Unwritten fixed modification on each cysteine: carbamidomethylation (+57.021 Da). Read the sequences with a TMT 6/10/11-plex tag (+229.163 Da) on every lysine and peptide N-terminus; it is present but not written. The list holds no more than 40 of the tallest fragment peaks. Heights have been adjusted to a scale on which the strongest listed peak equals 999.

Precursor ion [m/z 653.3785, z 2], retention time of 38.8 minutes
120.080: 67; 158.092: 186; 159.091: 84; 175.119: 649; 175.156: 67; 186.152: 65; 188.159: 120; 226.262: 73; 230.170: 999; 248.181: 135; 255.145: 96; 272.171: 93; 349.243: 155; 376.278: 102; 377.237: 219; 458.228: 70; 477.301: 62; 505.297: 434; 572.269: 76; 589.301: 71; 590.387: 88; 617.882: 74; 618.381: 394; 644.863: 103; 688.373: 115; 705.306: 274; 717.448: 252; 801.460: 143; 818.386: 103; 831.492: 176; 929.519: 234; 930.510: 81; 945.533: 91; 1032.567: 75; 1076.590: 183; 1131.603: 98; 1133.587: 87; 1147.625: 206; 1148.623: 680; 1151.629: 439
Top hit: FQIVNNSVR - very high, 99%
Modifications: only the fixed ones; Calculated mass: 1304.7404 Da; Bonds covered: 8 of 8; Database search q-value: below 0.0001; Protein match: Centrosomal protein of 192 kDa (CEP192, Q8TEP8); Organism: Homo sapiens; Order not fixed by the main ion series: none
Interpreted peaks: imm. F at 120.080 | y1-NH3 at 158.092 | y1 at 175.119 | tag ion at 230.170 | a1 at 349.243 | b1 at 377.237 | a2 at 477.301 | b2 at 505.297 | y5 at 589.301 | a3 at 590.387 | b3 at 618.381 | p-NH3^2 at 644.863 | y6 at 688.373 | b4 at 717.448 | y7 at 801.460 | b5 at 831.492 | y8 at 929.519 | b6 at 945.533 | b7 at 1032.567

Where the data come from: The material is from Homo sapiens. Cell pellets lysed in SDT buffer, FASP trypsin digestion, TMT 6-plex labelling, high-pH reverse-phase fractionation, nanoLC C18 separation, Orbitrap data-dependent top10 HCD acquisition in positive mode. Recorded for this sample: strain: SaOS-2; material: osteosarcoma cells; tmt mix: MST4 overexpression and empty vector control, three replicates each. The enzyme used for digestion was trypsin. The measurements used Orbitrap Fusion as the mass spectrometer and HCD for fragmentation.